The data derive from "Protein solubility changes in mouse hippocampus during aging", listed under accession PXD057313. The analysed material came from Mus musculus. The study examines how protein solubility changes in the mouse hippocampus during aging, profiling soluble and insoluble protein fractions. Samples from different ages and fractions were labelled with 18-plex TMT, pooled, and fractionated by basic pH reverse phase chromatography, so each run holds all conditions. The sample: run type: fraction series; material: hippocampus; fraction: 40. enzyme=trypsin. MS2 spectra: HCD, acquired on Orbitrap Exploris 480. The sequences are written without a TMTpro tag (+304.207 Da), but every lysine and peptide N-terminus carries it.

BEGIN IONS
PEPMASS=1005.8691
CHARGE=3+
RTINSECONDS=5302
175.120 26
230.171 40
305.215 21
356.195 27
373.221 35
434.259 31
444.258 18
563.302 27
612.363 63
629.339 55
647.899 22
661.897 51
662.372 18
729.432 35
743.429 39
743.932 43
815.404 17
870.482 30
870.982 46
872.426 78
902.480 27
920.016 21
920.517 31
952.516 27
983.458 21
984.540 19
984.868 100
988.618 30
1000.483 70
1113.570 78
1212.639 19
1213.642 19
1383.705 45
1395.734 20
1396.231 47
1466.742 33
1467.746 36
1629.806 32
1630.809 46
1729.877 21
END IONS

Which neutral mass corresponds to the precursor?
Neutral mass: 3014.585 Da; formula: (m/z − 1.00728) × 3.

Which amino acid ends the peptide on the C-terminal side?
Arginine, written R.

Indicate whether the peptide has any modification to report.
Yes, list oxidation on M8.

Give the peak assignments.
y1 +R (175.120); y3 +PT (373.221); y4 +A (444.258); y6 +GQ (629.339); y8 +GE (815.404); y9 +G (872.426); y10 +Q (1000.483); y11 +I (1113.570); y12 +V (1212.639); y14 +GN (1383.705); b1 +E (434.259); b2 +E (563.302); b3 +V (662.372); b5++ +KE (612.363); b6++ +V (661.897); b7++ +Y (743.429); b10++ +M(ox)GN (902.480); y3-NH3 (356.195); y10-NH3 (983.458); y15-CH4SO (1466.742); y16-CH4SO (1629.806); b17-H2O++ (1213.642); parent-CH4SO+++ (984.540); tag ion (305.215); b7++ iso1 (743.932); y15-CH4SO iso1 (1467.746); y16-CH4SO iso1 (1630.809)

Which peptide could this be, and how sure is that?
EEVKEVYM(ox)GNVIQGGEGQAPTR
How sure: secure, 99%

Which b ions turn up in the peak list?
b1, b2, b3, b5, b6, b7 and b10.

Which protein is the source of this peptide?
Acetyl-CoA acetyltransferase, mitochondrial (Acat1, Q8QZT1), residues 81 to 102.

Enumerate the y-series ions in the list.
y1, y3, y4, y6, y8, y9, y10, y11, y12 and y14.

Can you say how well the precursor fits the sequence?
The m/z calculates to 1005.8616, so the error is +7.5 ppm.